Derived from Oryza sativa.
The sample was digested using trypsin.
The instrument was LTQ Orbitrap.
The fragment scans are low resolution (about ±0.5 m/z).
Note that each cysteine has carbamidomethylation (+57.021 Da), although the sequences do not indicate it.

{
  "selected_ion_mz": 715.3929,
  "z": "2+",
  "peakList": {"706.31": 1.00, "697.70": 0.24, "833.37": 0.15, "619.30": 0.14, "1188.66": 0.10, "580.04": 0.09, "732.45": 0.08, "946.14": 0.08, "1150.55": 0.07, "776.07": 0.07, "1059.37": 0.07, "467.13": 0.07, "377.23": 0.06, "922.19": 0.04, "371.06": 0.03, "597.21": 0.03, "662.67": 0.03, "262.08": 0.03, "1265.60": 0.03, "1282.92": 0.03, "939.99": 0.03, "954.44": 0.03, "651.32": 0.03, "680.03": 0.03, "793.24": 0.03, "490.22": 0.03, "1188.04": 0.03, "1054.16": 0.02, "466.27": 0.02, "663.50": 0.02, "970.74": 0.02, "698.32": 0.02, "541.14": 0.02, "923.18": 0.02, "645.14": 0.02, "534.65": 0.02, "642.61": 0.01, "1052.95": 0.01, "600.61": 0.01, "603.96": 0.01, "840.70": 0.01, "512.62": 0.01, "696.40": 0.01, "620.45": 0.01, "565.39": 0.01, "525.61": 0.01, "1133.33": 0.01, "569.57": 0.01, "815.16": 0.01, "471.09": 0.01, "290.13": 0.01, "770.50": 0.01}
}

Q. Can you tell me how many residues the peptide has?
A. Peptide length = 12 residues.

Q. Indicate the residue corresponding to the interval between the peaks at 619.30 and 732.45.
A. Between the peaks lies a gap of 113.15, matching leucine or isoleucine (L/I), for which the residue mass is 113.08.

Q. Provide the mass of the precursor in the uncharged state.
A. The expression (m/z − 1.00728) × 2 evaluates to 1428.771 Da.

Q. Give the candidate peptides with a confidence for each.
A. QLELLTIELDDK, probability 99%

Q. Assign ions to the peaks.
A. 262.08 y2 | 371.06 b3 | 377.23 y3 | 466.27 b4-H2O | 467.13 b4-NH3 | 490.22 y4 | 580.04 b5-NH3 | 597.21 b5 | 619.30 y5 | 620.45 y5 iso1 | 651.32 y11 2+ | 706.31 parent-H2O 2+ | 732.45 y6 | 793.24 b7-H2O | 833.37 y7 | 946.14 y8 | 1059.37 y9 | 1150.55 b10-H2O | 1188.66 y10 | 1265.60 b11-H2O

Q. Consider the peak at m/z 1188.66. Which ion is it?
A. The identity of the m/z 1188.66 peak is y10: the last 10 residues (ELLTIELDDK), charge 1+.